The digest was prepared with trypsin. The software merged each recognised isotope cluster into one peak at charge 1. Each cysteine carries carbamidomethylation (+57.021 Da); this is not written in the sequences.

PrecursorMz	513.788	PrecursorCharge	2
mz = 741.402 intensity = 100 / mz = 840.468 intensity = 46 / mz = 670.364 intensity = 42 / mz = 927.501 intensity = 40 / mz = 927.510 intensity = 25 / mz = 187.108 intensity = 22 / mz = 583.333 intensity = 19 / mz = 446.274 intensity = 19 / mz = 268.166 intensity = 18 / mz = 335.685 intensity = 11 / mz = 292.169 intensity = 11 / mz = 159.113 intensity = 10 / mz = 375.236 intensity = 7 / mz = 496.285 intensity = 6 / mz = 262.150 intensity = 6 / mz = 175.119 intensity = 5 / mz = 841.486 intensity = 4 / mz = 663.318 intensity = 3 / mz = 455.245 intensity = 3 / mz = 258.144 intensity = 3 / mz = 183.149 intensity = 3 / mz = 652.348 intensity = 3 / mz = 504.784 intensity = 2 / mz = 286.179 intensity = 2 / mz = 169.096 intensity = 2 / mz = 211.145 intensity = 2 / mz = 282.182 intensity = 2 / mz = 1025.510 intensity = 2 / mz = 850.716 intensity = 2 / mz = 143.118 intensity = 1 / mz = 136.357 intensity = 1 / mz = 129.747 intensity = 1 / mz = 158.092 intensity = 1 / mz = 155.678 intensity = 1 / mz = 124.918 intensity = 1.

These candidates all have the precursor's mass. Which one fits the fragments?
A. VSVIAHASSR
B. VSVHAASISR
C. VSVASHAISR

Option C, VSVASHAISR. The b and y ions that match come to 7 for A, 9 for B and 14 for C.

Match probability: 0.99
Peak labels: 158.092 y1-NH3 | 159.113 a2 | 169.096 b2-H2O | 175.119 y1 | 187.108 b2 | 258.144 internal SVA | 262.150 y2 | 268.166 b3-H2O | 286.179 b3 | 292.169 y5^2 | 335.685 y6^2 | 375.236 y3 | 446.274 y4 | 455.245 y9-H2O^2 | 504.784 precursor-H2O^2 | 583.333 y5 | 652.348 b7 | 670.364 y6 | 741.402 y7 | 840.468 y8 | 927.501 y9